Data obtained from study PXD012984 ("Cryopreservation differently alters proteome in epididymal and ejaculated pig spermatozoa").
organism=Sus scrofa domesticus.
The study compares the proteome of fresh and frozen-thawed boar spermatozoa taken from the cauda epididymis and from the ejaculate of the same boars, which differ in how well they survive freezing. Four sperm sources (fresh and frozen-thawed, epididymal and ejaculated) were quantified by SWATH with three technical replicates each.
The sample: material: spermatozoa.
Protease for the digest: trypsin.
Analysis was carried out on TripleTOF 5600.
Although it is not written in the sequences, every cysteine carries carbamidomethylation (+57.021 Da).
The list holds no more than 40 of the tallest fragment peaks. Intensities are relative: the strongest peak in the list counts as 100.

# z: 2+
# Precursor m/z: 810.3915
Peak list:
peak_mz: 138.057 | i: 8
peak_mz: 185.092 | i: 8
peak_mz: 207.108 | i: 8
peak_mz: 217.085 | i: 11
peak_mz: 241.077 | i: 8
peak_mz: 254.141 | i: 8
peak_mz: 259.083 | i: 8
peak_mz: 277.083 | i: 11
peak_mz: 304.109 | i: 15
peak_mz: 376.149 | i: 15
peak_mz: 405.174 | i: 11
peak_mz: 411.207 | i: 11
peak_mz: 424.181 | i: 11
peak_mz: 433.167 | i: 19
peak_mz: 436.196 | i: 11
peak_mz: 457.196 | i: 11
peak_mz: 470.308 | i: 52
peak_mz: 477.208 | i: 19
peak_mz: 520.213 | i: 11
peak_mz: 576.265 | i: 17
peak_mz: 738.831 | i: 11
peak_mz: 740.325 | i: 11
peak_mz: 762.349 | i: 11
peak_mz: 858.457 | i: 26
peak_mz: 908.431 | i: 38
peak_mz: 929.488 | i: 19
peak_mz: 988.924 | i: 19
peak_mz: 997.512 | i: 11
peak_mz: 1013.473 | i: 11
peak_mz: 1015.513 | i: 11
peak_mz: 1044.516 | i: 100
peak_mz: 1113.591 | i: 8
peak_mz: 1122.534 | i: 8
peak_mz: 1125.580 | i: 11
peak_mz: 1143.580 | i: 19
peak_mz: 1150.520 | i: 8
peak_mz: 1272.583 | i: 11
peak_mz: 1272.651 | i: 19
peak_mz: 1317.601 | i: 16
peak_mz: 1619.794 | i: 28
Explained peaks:
int(M[Oxidation]E) 277.083
y4 470.308
b4 477.208
b5 576.265
b7 762.349
y7 858.457
y8 929.488
y9 1044.516
y10-18 1125.580
y10 1143.580
Peptide call: VTM[Oxidation]EVDAECVPVVR
Certainty: fairly confident, 90%
Modified residues: oxidation on M3
Calculated mass: 1618.7695 Da
Explained intensity: 43%
Cleavages seen: 5 of 13
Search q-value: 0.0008
Order taken from the database: V1-E4, E8-V10, P11-R14